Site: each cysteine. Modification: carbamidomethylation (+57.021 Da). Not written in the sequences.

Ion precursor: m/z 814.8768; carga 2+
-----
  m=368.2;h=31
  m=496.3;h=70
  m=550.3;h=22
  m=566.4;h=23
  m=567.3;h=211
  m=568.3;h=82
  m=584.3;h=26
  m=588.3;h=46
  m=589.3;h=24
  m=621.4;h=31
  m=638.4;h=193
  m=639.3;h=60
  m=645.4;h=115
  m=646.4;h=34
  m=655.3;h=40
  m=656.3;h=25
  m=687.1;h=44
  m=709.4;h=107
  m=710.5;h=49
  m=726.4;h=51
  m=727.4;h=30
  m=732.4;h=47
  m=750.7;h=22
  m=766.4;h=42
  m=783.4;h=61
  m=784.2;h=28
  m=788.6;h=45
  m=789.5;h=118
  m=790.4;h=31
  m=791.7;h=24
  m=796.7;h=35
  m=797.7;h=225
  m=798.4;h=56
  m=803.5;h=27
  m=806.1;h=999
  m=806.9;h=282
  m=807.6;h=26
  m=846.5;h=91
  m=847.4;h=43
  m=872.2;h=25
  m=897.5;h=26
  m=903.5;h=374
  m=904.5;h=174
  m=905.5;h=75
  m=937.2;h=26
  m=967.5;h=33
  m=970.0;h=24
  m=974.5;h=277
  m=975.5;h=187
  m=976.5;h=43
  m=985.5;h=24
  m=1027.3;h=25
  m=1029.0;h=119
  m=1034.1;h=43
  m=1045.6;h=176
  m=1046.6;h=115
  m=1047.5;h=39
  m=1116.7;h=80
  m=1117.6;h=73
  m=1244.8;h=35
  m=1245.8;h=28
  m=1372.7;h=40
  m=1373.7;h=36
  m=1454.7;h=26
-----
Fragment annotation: y5 at 588.3; y6 +G at 645.4; y7 +S at 732.4; y8 +G at 789.5; y9 +G at 846.5; y10 +G at 903.5; y11 +A at 974.5; y12 +A at 1045.6; y13 +A at 1116.7; y14 +Q at 1244.8; y15 +Q at 1372.7; b5 at 584.3; b6 +A at 655.3; b7 +A at 726.4; b8 +G at 783.4; b10 +GG at 897.5; b16 at 1454.7; b3-NH3 at 368.2; b4-NH3 at 496.3; b5-H2O at 566.4; b5-NH3 at 567.3; b6-NH3 at 638.4; b7-NH3 at 709.4; b8-NH3 at 766.4; b11-NH3 at 967.5; prec-H2O 2+ at 806.1; prec-NH3 2+ at 806.9; b5-NH3 M+1 at 568.3; b6-NH3 M+1 at 639.3; y6 M+1 at 646.4; b7-NH3 M+1 at 710.5; b7 M+1 at 727.4; b8 M+1 at 784.2; y8 M+1 at 790.4; y9 M+1 at 847.4; y10 M+1 at 904.5; y11 M+1 at 975.5; y12 M+1 at 1046.6; y14 M+1 at 1245.8; y15 M+1 at 1373.7
Best hit: QQQQAAAGGGSGPCGVR
ID confidence: confident, 99%
Chemical formula: C63H105N25O24S; Mass error: -5.8 ppm; Explained intensity: 80%; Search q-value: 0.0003; Protein's organism: Chlamydomonas reinhardtii; Measured neutral mass: 1627.739 Da; Order not fixed by the main ion series: P13-V16

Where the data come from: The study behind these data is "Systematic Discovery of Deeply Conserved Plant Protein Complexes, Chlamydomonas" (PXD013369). The sample was obtained from Chlamydomonas reinhardtii. Sample details: run type: fraction series; strain: UTEX 2337 (cell wall-less); material: whole cells; extract: nuclear extract (CelLytic PN kit); method: size exclusion fractionation (BioSep-SEC-s4000), Orbitrap Fusion; fraction: 34. Protease for the digest: trypsin. Fragment m/z values are accurate only to about 0.5.